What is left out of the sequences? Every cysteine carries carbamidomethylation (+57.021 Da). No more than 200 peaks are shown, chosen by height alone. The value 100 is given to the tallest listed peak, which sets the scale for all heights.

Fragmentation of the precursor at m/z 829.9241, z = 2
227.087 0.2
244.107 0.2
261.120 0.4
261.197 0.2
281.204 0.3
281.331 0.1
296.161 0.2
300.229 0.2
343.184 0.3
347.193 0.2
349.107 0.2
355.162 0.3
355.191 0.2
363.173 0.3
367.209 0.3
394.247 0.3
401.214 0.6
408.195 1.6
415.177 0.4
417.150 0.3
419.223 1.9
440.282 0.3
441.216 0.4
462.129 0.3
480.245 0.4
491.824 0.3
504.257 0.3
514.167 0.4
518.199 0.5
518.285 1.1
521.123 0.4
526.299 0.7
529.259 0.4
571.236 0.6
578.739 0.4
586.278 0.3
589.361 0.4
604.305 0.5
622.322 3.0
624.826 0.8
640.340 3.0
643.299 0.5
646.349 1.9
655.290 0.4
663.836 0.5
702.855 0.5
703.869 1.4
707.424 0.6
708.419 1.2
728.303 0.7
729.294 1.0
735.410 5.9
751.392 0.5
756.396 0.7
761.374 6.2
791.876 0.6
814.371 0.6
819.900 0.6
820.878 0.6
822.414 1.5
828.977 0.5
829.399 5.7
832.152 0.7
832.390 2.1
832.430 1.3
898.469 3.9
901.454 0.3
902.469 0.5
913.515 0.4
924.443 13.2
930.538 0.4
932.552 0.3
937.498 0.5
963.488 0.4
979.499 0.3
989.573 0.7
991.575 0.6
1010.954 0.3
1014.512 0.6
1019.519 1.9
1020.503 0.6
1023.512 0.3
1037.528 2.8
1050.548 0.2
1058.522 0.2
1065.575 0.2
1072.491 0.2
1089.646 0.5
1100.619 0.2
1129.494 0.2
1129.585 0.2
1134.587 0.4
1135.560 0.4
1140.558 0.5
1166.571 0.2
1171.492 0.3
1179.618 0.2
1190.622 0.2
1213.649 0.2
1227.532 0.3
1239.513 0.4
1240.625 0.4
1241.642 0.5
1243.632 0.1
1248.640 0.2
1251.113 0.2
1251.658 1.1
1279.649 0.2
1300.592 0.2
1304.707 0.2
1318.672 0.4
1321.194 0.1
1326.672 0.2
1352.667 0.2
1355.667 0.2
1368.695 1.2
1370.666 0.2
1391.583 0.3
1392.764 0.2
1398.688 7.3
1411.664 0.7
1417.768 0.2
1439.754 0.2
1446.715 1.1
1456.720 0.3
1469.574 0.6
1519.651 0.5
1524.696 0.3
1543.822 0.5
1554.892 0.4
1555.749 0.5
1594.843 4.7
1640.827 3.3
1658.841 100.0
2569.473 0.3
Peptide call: FLM(ox)K(hib)IYDQVQSGK
Reliability: probable, 90%
PTMs: oxidation on M3 and hydroxyisobutyrylation on K4; Elemental formula: C75H119N17O23S; Theoretical neutral mass: 1657.8385 Da; Precursor error: -3.0 ppm; Intensity explained: 71%; Bond coverage: 10 of 12; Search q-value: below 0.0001; Measured neutral mass: 1657.834 Da; Order not shown by the fragments: S11-K13
Assignments:
419.223 y4
518.285 y5
646.349 y6
761.374 y7
924.443 y8
1037.528 y9
1251.658 y10
1398.688 y11
756.396 y12 2+
408.195 b3
622.322 b4
735.410 b5
898.469 b6
1240.625 b9
1368.695 b10
401.214 y4-H2O
1019.519 y9-H2O
1020.503 y9-NH3
604.305 b4-H2O
1658.841 p

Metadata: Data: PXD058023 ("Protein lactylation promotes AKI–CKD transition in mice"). Organism: Mus musculus. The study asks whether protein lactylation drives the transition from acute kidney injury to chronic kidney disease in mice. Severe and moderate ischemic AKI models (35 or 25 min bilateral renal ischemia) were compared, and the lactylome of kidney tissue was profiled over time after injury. Sample conditions: material: kidney. The protease here was trypsin. Instrument used: timsTOF Pro. Fragment peaks have been charge-reduced to 1+ wherever their charge could be determined.